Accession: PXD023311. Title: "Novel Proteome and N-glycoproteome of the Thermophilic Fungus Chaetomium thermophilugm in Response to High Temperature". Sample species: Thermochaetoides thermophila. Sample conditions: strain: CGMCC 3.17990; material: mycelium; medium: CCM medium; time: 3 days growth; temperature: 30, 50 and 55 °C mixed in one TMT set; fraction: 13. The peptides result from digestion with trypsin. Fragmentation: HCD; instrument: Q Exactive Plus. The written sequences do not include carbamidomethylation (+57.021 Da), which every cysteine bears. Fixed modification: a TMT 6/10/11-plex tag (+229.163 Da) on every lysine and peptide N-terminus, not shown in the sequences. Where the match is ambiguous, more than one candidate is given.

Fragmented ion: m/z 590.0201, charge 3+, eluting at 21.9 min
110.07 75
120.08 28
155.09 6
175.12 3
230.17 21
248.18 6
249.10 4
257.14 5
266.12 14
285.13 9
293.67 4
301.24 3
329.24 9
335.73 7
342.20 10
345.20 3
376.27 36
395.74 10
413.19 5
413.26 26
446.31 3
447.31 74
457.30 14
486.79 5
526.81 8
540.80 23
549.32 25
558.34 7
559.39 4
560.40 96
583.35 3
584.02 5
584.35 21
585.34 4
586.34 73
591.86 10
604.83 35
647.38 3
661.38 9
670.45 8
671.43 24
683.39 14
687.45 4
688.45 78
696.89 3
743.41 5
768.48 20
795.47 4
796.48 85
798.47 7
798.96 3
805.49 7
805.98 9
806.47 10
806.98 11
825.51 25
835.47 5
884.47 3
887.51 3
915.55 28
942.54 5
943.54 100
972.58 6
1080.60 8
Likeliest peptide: VQEPLFHQLAK
Reliability: 99%
Alternative assignments: none
Chemical formula: C77[13C]8H136N18[15N]2O20
Explained intensity: 85%
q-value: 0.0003
From protein: Serine/threonine-protein phosphatase 2A 56 kDa regulatory subunit (CTHT_0061290, G0SF98)
Residues: 490-500
Species: Chaetomium thermophilum
Neutral mass: 1767.038 Da
Stretches of unproven order: none
Peak assignments: {"imm(H)": 110.07, "imm(F)": 120.08, "cleaved tag": 230.17, "int. FH-CO": 257.14, "int. HQ": 266.12, "int. FH": 285.13, "a1": 301.24, "b1": 329.24, "y1": 376.27, "int. FHQ": 413.19, "y5^2": 413.26, "y2": 447.31, "b2": 457.30, "y6^2": 486.79, "b7^2": 540.80, "a3": 558.34, "y3": 560.40, "y8-NH3^2": 583.35, "p-H2O^3": 584.02, "p-NH3^3": 584.35, "b3": 586.34, "y8^2": 591.86, "b8^2": 604.83, "y9-H2O^2": 647.38, "b9^2": 661.38, "y4-H2O": 670.45, "y4-NH3": 671.43, "b4": 683.39, "y4": 688.45, "b10^2": 696.89, "a5": 768.48, "b5": 796.48, "y5": 825.51, "a6": 915.55, "b6": 943.54, "y6": 972.58, "b7": 1080.60}